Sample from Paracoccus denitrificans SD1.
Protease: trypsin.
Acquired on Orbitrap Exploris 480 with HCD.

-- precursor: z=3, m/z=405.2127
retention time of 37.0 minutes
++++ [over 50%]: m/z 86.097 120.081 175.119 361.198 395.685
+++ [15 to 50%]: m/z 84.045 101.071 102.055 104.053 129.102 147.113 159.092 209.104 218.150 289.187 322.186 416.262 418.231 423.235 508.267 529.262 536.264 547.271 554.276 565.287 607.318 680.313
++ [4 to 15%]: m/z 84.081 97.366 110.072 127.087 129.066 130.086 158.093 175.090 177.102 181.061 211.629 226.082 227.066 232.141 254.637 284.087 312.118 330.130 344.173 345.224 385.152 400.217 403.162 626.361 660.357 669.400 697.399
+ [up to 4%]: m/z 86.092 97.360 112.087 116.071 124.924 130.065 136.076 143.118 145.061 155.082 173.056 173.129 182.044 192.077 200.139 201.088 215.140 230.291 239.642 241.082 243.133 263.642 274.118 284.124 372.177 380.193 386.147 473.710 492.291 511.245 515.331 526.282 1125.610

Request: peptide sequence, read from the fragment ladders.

A neutral mass of 1212.616 Da follows from the precursor at m/z 405.2127 with charge 3+.

The y series goes from the C-terminus, and its starting value is water plus a proton (19.018):
y1 147.113: +128.095 = K
y2 218.150: +71.037 = A
y3 289.187: +71.037 = A
y4 418.231: +129.044 = E
y5 547.271: +129.040 = E
y6 660.357: +113.086 = L/I
Step from the last y ion to MH+: 553.27 = residues not identified by this step

Here is the b series, read from the N-terminus and starting from a proton (1.007):
b2 209.104: +208.097 = a mass that would fit A + H
b3 322.186: +113.082 = L/I
b4 423.235: +101.049 = T
b5 554.276: +131.041 = M

From these steps alone: {208.097}LTMLEEAAK. Any L could be I.

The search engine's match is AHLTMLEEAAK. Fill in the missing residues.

AH accounts for the 208.097 gap (calc. 208.096).
Its calculated mass is 1212.617 Da, and the precursor gives 1212.616.

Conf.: 99%
Assigned peaks: 86.097 immonium L/I; 84.045 immonium E-18; 547.271 y5; 423.235 b4; 104.053 immonium M; 102.055 immonium E; 418.231 y4; 218.150 y2; 147.113 y1; 209.104 b2; 529.262 y5-18; 129.102 y1-18; 536.264 b5-18; 554.276 b5; 289.187 y3; 322.186 b3; 607.318 precursor^2+; 660.357 y6; 400.217 y4-18; 130.086 y1-17; 312.118 int. EEA-18; 84.081 immonium K-17; 110.072 immonium H; 330.130 int. EEA; 200.139 y2-18; 526.282 a5; 372.177 int. LEE